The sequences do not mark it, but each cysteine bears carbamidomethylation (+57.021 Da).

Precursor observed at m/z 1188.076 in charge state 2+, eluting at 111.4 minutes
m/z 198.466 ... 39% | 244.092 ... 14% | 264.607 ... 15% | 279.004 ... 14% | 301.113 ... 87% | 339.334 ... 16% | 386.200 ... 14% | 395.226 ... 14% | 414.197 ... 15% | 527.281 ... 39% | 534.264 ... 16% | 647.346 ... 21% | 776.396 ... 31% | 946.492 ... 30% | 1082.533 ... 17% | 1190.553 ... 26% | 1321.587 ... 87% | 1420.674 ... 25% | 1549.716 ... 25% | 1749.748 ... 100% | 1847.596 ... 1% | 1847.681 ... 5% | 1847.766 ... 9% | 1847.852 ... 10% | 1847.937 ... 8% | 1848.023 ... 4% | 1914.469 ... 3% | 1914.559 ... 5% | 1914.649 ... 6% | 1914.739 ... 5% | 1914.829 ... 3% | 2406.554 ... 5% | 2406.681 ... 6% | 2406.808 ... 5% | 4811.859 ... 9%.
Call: DQGLLVAEEVMEDGIELNSWK
Confidence: 99%
Mods: none; Chemical formula: C103H163N25O37S; Explained intensity: 59%; Bond coverage: 12 of 20; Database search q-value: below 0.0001; Taxon: Sordaria macrospora; Order not fixed by the main ion series: D1-Q2, V6-E8, E12-D13, G14-I15, N18-K21
Peak labels:
  244.092 b2
  301.113 b3
  386.200 a4
  414.197 b4
  527.281 b5
  534.264 y4
  647.346 y5
  776.396 y6
  946.492 y8
  1190.553 y10
  1321.587 y11
  1420.674 y12
  1549.716 y13

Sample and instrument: The sample material stems from Sordaria macrospora. Recorded for this sample: strain: R19027 (wild type); genotype: wild type; genome: PRJNA391581; material: mycelium; time: 7 days; medium: BMM liquid medium; method: trypsin digestion, pH 8. The peptides come from proteins digested with trypsin.